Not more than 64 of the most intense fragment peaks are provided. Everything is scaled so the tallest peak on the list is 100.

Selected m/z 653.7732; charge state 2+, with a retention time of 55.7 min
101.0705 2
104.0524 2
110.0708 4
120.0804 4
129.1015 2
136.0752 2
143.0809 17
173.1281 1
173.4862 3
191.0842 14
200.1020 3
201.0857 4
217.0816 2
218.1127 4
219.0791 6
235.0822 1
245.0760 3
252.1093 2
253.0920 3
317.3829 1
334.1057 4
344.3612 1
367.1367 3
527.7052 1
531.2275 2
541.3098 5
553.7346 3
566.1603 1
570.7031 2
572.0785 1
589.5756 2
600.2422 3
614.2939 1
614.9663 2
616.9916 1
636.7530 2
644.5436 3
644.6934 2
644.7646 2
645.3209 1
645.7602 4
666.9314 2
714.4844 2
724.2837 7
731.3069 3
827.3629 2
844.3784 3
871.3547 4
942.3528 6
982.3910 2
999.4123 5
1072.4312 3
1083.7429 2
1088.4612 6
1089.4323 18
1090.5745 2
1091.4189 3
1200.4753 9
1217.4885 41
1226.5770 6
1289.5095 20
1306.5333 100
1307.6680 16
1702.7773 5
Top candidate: SMDELNHDFQA (prob. 0.99)
Modified residues: none
Molecular formula: C54H79N15O21S
Precursor mass error: +1.7 ppm
Protein: Pumilio homolog 1 (PUM1, Q14671)
Location: 124-134
Organism: Homo sapiens
Precursor neutral mass: 1305.532 Da
Order not shown by the fragments: S1-M2, E4-L5, N6-D8
Labelled peaks:
101.0705 2 Imm-Q
104.0524 2 Imm-M
110.0708 4 Imm-H
120.0804 4 Imm-F
129.1015 2 ?
136.0752 2 ?
143.0809 17 ?
173.1281 1 ?
173.4862 3 ?
191.0842 14 a2
200.1020 3 y2-H2O
201.0857 4 y2-NH3
217.0816 2 ?
218.1127 4 y2
219.0791 6 b2
235.0822 1 ?
245.0760 3 ?
252.1093 2 ?
253.0920 3 ?
317.3829 1 ?
334.1057 4 b3
344.3612 1 ?
367.1367 3 internal NHD
527.7052 1 ?
531.2275 2 ?
541.3098 5 ?
553.7346 3 ?
566.1603 1 ?
570.7031 2 ?
572.0785 1 ?
589.5756 2 ?
600.2422 3 y5-NH3
614.2939 1 ?
614.9663 2 ?
616.9916 1 ?
636.7530 2 ?
644.5436 3 ?
644.6934 2 ?
644.7646 2 p-H2O²⁺
645.3209 1 ?
645.7602 4 ?
666.9314 2 ?
714.4844 2 ?
724.2837 7 ?
731.3069 3 y6
827.3629 2 y7-NH3
844.3784 3 ?
871.3547 4 ?
942.3528 6 b8
982.3910 2 ?
999.4123 5 ?
1072.4312 3 ?
1083.7429 2 ?
1088.4612 6 y9
1089.4323 18 b9
1090.5745 2 ?
1091.4189 3 ?
1200.4753 9 ?
1217.4885 41 b10
1226.5770 6 ?
1289.5095 20 ?
1306.5333 100 p
1307.6680 16 ?
1702.7773 5 ?

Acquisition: The analysed material came from Homo sapiens. HLA-I complexes from SK-N-MC/HLA-A*02:01 cells were immunoprecipitated (bb7.2 then w6/32) and acid-eluted. Peptides were fractionated on monolithic C18 RP-HPLC into pools, then analysed label-free on an Orbitrap Fusion. Conditions of this sample: run type: fraction series; strain: SK-N-MC expressing HLA-A*02:01; material: cells; health: Ewing sarcoma; treatment: untreated; extract: HLA class I peptides (bb7.2 immunoprecipitation); fraction: 8. Take into account that no protease digestion was applied to these peptides. Which instrument? Orbitrap Fusion.